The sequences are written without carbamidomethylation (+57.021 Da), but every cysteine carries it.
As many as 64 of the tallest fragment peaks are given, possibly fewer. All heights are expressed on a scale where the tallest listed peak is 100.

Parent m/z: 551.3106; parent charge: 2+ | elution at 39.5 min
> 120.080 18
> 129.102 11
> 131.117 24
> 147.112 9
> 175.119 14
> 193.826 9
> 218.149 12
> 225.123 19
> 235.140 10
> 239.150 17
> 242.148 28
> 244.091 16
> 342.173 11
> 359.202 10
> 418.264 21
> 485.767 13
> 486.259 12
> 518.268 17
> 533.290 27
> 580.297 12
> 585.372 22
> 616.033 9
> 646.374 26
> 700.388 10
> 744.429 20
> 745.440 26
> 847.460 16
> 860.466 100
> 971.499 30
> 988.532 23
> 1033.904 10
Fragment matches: 147.112 (y1 +K), 218.149 (y2 +A), 418.264 (y4 +SL), 533.290 (y5 +D), 646.374 (y6 +I), 745.440 (y7 +V), 860.466 (y8 +D), 988.532 (y9 +Q), 242.148 (b2 +IQ), 129.102 (y1-18), 971.499 (y9-17), 485.767 (y9-18^2+), 486.259 (y9-17^2+), 225.123 (b2-17), 244.091 (int(QD))
Top candidate: IQDVIDSLAK, 0.99
PTMs: none
Elemental formula: C48H84N12O17
Theoretical neutral mass: 1100.6077 Da
Bonds covered: 8 of 9
From protein: Mitochondrial proton/calcium exchanger protein (letm-1, Q9XVM0)
Location: 606-615
Organism: Caenorhabditis elegans
Neutral mass: 1100.607 Da
Order not shown by the fragments: S7-L8

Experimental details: The sample was sourced from Caenorhabditis elegans. Sample details: material: embryos; treatment: heat stress (26 °C); extract: GFP-Trap immunoprecipitation. Digested with trypsin. Acquisition: HCD on Orbitrap Exploris 480.